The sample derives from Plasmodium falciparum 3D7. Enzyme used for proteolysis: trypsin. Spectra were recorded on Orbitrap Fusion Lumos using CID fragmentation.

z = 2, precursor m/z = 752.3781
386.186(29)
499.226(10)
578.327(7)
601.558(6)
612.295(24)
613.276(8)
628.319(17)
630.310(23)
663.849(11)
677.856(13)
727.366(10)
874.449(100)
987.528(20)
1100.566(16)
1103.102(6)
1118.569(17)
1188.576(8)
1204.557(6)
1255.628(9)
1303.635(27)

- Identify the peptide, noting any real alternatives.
  - SIDSNIFDLLHVM 0.99

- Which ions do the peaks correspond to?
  {"y_7": 874.45, "y_3": 386.19, "y_11": 1303.64, "b_6-H2O": 612.30, "b_6": 630.31, "y_8": 987.53, "b_11++": 628.32, "b_10": 1118.57, "b_10-H2O": 1100.57, "b_12++": 677.86, "b_11": 1255.63}